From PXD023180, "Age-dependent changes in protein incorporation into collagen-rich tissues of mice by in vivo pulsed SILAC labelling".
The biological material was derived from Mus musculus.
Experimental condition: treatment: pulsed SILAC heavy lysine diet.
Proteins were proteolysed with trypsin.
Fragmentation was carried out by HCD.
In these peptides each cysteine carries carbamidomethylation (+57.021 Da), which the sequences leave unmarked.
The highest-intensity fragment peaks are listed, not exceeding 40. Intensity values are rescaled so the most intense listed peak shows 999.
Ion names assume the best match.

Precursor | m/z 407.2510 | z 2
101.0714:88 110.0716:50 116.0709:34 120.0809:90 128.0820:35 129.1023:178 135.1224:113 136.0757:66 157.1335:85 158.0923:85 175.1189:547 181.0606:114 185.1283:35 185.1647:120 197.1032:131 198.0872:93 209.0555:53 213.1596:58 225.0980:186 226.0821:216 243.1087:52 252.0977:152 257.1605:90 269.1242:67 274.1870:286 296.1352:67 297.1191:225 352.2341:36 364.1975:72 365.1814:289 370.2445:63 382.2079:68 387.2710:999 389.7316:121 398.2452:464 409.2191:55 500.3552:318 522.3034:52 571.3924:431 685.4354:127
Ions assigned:
* 387.2710 = y3
* 175.1189 = y1
* 398.2452 = precursor-18^2
* 571.3924 = y5
* 500.3552 = y4
* 274.1870 = y2
* 297.1191 = b3-17
* 226.0821 = b2-17
* 225.0980 = b2-18
* 685.4354 = y6
* 185.1647 = internal LV-28
* 257.1605 = y2-17
* 101.0714 = a1
* 157.1335 = internal AI-28
* 158.0923 = y1-17
* 296.1352 = b3-18
* 370.2445 = y3-17
* 213.1596 = internal LV
* 409.2191 = b4-18
* 522.3034 = b5-18
* 243.1087 = b2
* 185.1283 = internal AI
Sequence: QNAILVR, 0.60 / QNALIVR, 0.20 / QNALLVR, 0.20